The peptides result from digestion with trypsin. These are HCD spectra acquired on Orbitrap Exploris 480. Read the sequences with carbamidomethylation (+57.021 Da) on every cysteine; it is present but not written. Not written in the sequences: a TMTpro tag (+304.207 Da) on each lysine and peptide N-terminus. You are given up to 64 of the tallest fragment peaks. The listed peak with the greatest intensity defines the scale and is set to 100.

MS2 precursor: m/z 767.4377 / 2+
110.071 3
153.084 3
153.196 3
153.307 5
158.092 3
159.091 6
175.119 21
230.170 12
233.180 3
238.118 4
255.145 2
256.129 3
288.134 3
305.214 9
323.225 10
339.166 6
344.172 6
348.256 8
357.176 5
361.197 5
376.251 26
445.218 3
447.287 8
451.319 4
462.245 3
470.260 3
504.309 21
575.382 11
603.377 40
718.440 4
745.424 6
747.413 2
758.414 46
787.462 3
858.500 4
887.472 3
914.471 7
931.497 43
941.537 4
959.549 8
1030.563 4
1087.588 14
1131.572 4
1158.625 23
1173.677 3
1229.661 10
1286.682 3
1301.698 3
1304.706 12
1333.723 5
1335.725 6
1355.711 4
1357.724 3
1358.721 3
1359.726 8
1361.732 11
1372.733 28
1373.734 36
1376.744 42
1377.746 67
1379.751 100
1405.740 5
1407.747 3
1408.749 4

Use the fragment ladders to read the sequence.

The precursor ion at m/z 767.4377 carries charge 2+, so its neutral mass is 1532.861 Da.

y ions in order from the C-terminus, measured from water plus a proton (19.018):
y1 175.119: +156.101 = R
y2 361.197: +186.078 = W
y3 462.245: +101.048 = T
y? 747.413: +285.168 = a gap, left open
y? 931.497: +184.084 = a gap that may be P + S (this step gives no order)
y? 1030.563: +99.066 = V
y? 1087.588: +57.025 = G
y? 1158.625: +71.037 = A
Last y ion to MH+: 375.24 = A with the terminal +304.21

The b-ion series, read from the N-terminus, with a start of 1.007 (one proton):
b1 376.251: +375.244 = A with the terminal +304.21
b2 447.287: +71.036 = A
b3 504.309: +57.022 = G
b4 603.377: +99.068 = V
b6 787.462: +184.085 = a gap that may be P + S (this step gives no order)
b7 858.500: +71.038 = A
b8 959.549: +101.049 = T
b10 1173.677: +214.128 = a gap that may be L/I + T (this step gives no order)
End of the b ladder to MH+ - H2O: 342.18 = a gap that may be R + W (this step gives no order)

The complement of y 462.245 lies 113.08 from b 959.549: L/I

What the steps support is AAGV<gap 184.085>ATLTWR; they leave the rest open. Mass does not tell L from I, so L stands for either.

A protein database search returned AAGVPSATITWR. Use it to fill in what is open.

PS accounts for the 184.085 gap (calc. 184.085).
Peptide mass: 1532.864 Da (calculated).

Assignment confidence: 0.99
Peak identities: y1-NH3+ (158.092) | W immonium (159.091) | y1+ (175.119) | PSA-H2O internal (238.118) | PSA internal (256.129) | intact tag (305.214) | y2-NH3+ (344.172) | a1+ (348.256) | PSAT internal (357.176) | y2+ (361.197) | b1+ (376.251) | y3-NH3+ (445.218) | b2+ (447.287) | y3+ (462.245) | PSATI internal (470.260) | b3+ (504.309) | a4+ (575.382) | b4+ (603.377) | y6+ (747.413) | b6+ (787.462) | b7+ (858.500) | y8-NH3+ (914.471) | y8+ (931.497) | b8-H2O+ (941.537) | b8+ (959.549) | y9+ (1030.563) | y10+ (1087.588) | y11+ (1158.625) | b10+ (1173.677)